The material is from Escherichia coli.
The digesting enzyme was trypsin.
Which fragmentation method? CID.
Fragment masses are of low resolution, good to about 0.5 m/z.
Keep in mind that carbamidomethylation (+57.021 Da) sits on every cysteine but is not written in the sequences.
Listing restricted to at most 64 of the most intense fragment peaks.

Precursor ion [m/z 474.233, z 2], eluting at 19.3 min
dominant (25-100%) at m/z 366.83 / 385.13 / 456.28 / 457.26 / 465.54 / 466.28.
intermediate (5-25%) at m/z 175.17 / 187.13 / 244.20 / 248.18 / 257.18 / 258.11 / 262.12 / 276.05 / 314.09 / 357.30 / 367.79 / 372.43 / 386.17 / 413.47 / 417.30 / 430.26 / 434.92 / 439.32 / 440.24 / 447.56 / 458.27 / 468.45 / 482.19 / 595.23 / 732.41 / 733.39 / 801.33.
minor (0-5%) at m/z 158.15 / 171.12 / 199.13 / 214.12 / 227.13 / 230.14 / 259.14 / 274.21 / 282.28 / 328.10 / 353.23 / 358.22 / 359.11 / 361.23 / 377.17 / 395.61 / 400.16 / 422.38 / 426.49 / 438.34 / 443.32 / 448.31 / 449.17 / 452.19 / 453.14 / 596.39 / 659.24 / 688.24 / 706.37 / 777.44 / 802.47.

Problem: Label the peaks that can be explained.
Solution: b2-NH3 (199.13), y2-H2O (244.20), y2 (262.12), b3 (353.23), y6^2 (366.83), y7^2 (417.30), b4-NH3 (449.17), prec-H2O^2 (465.54), b4 (466.28), y4 (482.19), y5 (595.23), y5+i (596.39), y6 (732.41), y6+i (733.39), b7 (801.33)

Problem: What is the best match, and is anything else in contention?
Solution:
  NTHIGYDK [firm, 99%]

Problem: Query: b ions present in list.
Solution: b3, b4 and b7.